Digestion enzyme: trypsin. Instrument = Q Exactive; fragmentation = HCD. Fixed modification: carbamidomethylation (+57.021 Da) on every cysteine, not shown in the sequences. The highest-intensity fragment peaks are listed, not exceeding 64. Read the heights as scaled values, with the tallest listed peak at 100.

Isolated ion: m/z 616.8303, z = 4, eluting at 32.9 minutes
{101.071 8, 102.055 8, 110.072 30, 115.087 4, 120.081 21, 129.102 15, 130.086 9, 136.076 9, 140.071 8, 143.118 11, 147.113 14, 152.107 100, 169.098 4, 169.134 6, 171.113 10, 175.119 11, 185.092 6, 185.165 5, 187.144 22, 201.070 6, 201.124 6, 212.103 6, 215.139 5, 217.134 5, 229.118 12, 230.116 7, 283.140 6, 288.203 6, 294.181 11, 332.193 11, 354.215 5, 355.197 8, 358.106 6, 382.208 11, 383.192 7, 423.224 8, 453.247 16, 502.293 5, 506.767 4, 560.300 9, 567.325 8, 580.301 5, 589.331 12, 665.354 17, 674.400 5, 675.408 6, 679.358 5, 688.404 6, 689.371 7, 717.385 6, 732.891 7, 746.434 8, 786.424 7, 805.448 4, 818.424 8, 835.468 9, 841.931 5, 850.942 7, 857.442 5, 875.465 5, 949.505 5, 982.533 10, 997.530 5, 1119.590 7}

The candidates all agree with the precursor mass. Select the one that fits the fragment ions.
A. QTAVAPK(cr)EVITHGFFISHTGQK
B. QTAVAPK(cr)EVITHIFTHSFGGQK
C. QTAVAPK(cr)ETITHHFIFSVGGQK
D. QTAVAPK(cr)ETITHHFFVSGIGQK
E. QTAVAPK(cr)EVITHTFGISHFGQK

D fits best.

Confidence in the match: 99%
Peak labels:
110.072	imm(H)
187.144	internal TI-CO
120.081	imm(F)
665.354	y17+++
453.247	y12+++
129.102	y1-H2O
147.113	y1
589.331	y6
143.118	internal AV-CO
294.181	internal PK(cr)
332.193	y3
382.208	b4-H2O
171.113	internal AV
982.533	y9
560.300	y10++
835.468	y8
130.086	y1-NH3
102.055	imm(E)
423.224	internal PK(cr)E
101.071	a1
746.434	b7-H2O
732.891	b13-H2O++
383.192	b4-NH3
1119.590	y10
230.116	b2
850.942	y15++
786.424	y14++
212.103	b2-H2O
283.140	b3-H2O
688.404	y7
215.139	internal TI
502.293	y5
997.530	y17++
841.931	y15-H2O++
875.465	b8-H2O
679.358	y12++
169.098	internal AP